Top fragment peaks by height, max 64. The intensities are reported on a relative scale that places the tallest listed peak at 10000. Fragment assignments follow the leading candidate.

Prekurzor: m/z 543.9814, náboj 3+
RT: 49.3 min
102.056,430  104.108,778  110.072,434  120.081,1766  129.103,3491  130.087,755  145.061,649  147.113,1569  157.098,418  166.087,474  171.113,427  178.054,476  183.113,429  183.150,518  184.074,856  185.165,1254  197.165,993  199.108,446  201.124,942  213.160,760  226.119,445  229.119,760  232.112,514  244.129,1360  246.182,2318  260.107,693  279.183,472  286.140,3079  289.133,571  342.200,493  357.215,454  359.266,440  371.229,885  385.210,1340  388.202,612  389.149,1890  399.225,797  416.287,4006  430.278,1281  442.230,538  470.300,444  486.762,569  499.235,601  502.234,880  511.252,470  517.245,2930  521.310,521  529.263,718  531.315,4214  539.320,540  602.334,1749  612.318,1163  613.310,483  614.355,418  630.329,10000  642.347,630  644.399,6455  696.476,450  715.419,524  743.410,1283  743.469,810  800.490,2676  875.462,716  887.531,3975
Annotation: 630.329 -> b5, 644.399 -> y6, 531.315 -> y5, 416.287 -> y4, 129.103 -> y1-H2O, 286.140 -> int(IDG), 517.245 -> b4, 800.490 -> y8, 246.182 -> y2, 389.149 -> int(C[+57.0215]VE), 602.334 -> a5, 147.113 -> y1, 244.129 -> int(SGV), 385.210 -> int(GVID), 743.410 -> b6, 185.165 -> int(VI-CO), 612.318 -> b5-H2O, 201.124 -> int(IS), 371.229 -> int(IISG), 502.234 -> int(C[+57.0215]VEI), 743.469 -> y7, 399.225 -> int(IDGL), 229.119 -> int(VE), 213.160 -> int(VI), 130.087 -> y1-NH3, 260.107 -> int(C[+57.0215]V), 145.061 -> int(SG), 388.202 -> b3, 499.235 -> b4-H2O, 289.133 -> b2, 715.419 -> a6, 232.112 -> int(C[+57.0215]V-CO), 342.200 -> int(VEI), 357.215 -> int(ISGV), 226.119 -> int(SGV-H2O), 359.266 -> y3, 102.056 -> E immonium, 183.113 -> int(IS-H2O), 171.113 -> int(GL), 157.098 -> int(GV)
Top candidate: KC[+57.0215]VEIISGVIDGLVK
ID confidence: confident
Formula: C72H128N18O22S
Monoisotopic mass: 1628.9171 Da
Error: +3.2 ppm
Backbone bonds with an ion: 13 of 14

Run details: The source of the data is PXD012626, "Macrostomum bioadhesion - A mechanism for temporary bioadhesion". Organism of origin: Macrostomum lignano. The sample: strain: DV1; material: tail tissue; extract: deglycosylated. Proteins were proteolysed with Lys-N. Recorded with HCD fragmentation (instrument: Q Exactive).